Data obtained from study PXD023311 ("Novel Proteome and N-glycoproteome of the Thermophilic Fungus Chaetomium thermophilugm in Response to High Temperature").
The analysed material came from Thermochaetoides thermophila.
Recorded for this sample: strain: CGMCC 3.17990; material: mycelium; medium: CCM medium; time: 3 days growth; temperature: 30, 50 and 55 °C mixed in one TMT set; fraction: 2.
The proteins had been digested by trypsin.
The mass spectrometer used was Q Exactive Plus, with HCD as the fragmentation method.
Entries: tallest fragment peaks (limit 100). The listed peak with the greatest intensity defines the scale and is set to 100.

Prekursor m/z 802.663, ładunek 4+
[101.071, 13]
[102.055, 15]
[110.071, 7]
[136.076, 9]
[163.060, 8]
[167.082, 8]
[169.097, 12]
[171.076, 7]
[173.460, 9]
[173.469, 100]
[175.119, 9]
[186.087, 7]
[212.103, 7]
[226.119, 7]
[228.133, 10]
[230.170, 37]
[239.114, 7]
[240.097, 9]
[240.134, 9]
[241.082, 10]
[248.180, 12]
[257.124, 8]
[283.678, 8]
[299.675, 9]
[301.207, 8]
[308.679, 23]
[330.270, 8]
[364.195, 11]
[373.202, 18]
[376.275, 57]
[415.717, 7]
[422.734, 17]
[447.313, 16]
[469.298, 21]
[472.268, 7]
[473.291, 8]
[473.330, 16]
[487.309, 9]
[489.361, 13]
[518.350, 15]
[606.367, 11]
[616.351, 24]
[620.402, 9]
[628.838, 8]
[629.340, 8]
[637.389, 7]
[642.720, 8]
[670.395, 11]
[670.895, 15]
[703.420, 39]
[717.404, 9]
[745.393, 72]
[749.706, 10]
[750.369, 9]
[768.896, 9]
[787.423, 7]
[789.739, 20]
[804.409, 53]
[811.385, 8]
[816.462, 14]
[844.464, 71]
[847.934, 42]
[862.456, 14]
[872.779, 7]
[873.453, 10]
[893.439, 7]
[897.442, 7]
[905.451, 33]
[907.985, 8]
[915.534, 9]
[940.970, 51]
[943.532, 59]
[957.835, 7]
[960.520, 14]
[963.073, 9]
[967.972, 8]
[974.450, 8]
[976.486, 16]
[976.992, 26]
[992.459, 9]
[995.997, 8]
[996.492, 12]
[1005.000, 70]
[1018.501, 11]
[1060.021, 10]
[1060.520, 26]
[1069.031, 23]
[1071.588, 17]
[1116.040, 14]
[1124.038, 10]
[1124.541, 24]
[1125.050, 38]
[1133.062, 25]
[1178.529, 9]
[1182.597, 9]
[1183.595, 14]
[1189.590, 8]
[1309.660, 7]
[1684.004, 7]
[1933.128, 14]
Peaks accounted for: {"y1 +K(tmt)": 376.275, "y3 +TE": 606.367, "y4 +P": 703.420, "y6 +EQ": 960.520, "y9 +PHD": 1309.660, "y11^2 +AR": 768.896, "y13^2 +SA": 847.934, "y14^2 +D": 905.451, "y15^2 +A": 940.970, "y16^2 +A": 976.486, "y17^2 +G": 1005.000, "y18^2 +Q": 1069.031, "y19^2 +Q": 1133.062, "y20^2 +V": 1182.597, "b3 +(ac)-SEK(tmt)": 616.351, "b3^2": 308.679, "b4 +E": 745.393, "b4^2": 373.202, "b5 +V": 844.464, "b5^2": 422.734, "b6 +V": 943.532, "b6^2": 472.268, "b7 +Q": 1071.588, "b9^2 +QG": 628.838, "y2-H2O": 487.309, "y16-NH3^2": 967.972, "y17-H2O^2": 995.997, "y17-NH3^2": 996.492, "y18-H2O^2": 1060.021, "y18-NH3^2": 1060.520, "b2-H2O": 241.082, "b3-H2O^2": 299.675, "b4-H2O^2": 364.195, "b19-NH3^2": 1116.040, "a1": 102.055, "a5": 816.462, "a6": 915.534, "int(QG)": 186.087, "int(QP)": 226.119, "int(VQ)": 228.133, "int(QQ)": 257.124, "Q immonium": 101.071, "H immonium": 110.071, "cleaved tag": 230.170, "b9^2+i": 629.340, "y16^2+i": 976.992}
Match: (ac)-SEK(tmt)EVVQQGAADSAARPHDEQPTEK(tmt)
Probability correct: 0.99
Next best: nothing close
Modifications: acetylation on the N-terminus, a TMT 6/10/11-plex tag on K3 and a TMT 6/10/11-plex tag on K25 | Matched intensity: 58% | Bonds covered: 16 of 24 | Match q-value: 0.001 | Taxon: Chaetomium thermophilum | Measured neutral mass: 3206.623 Da